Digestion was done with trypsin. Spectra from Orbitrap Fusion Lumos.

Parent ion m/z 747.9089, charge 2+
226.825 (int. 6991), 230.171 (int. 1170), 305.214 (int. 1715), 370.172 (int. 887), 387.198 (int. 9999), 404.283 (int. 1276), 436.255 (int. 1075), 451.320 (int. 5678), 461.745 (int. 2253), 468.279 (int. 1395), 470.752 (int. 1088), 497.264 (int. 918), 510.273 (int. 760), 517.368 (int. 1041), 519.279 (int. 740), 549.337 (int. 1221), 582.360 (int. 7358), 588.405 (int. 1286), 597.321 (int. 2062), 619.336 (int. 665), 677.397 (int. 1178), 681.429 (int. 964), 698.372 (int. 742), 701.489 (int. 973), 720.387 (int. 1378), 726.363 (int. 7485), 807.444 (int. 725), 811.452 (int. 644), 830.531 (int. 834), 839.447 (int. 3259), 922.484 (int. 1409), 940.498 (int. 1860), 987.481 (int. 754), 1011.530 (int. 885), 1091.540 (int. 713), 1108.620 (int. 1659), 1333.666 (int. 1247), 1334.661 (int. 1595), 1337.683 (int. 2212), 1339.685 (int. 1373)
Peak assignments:
ion	m/z
y3	387.198
y9	1091.540
b1	404.283
b2	517.368
b3	588.405
b4	701.489
b5	830.531
b7	1108.620
y3-NH3	370.172
tag ion	305.214
Top hit: [+304.2071]-VIAIEYDPN[+0.9840]R
ID confidence: 90%
Other contenders: none close
Modified residues: a TMTpro tag on the N-terminus and deamidation on N9 | Chemical formula: C61[13C]7H108N14[15N]2O21 | Theoretical neutral mass: 1493.8050 Da | Share of listed intensity explained: 25% | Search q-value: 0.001 | Protein match: Large ribosomal subunit protein uL2 (rplB, Q6MJ17) | Organism: Bdellovibrio bacteriovorus | Measured neutral mass: 1493.803 Da | Order taken from the database: Y6-D7, P8-R10